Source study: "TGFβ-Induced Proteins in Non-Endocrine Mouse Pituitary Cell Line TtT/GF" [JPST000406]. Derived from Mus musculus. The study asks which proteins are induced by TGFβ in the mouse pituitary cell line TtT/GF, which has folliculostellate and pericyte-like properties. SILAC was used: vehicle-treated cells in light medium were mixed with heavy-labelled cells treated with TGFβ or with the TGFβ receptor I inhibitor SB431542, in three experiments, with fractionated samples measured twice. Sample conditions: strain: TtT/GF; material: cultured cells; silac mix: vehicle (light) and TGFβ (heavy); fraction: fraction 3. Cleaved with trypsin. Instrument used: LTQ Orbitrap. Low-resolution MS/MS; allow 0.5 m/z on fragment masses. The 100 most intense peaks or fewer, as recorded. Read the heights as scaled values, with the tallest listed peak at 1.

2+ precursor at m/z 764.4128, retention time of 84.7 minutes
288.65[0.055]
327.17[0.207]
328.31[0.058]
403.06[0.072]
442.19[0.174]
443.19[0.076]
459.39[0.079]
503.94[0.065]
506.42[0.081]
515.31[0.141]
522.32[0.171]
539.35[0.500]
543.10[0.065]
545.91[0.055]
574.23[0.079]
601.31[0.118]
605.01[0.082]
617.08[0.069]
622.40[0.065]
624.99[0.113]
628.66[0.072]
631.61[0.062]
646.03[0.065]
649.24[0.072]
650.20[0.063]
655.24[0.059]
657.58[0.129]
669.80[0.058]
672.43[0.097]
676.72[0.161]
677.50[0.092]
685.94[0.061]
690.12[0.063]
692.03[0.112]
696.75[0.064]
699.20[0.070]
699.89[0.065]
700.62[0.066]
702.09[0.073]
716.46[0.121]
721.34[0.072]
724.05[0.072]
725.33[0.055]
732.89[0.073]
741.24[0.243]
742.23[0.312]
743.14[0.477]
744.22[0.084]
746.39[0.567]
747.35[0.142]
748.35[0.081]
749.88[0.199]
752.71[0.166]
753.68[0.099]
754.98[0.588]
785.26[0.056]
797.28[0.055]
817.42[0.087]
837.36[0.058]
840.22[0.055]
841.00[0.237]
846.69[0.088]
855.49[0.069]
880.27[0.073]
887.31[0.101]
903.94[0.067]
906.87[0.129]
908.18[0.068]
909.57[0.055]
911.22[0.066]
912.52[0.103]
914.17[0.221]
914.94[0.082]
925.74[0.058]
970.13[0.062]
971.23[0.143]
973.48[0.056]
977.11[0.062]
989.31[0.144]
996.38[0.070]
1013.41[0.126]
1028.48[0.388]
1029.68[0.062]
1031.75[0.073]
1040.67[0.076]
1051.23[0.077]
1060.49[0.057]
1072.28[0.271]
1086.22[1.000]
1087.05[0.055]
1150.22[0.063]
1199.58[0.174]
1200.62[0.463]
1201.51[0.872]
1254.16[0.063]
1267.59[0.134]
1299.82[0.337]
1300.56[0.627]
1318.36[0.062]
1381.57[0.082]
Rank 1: NLVDPFVEVSFAGK(+6), 99%
Chemical formula: C65[13C]6H108N16O21; Precursor mass error: +2.2 ppm; Matched intensity: 39%; Backbone bonds with an ion: 7 of 13; Precursor neutral mass: 1526.811 Da; Stretches of unproven order: N1-L2, F6-V7, S10-K14
Labelled peaks: 327.17 b3, 442.19 b4, 515.31 y5, 522.32 b5-NH3, 539.35 b5, 601.31 y11++, 725.33 y7-H2O, 743.14 y7, 744.22 y7 M+1, 754.98 p-H2O++, 785.26 b7, 914.17 b8, 989.31 y9, 996.38 b9-NH3, 1013.41 b9, 1086.22 y10, 1087.05 y10 M+1, 1201.51 y11, 1300.56 y12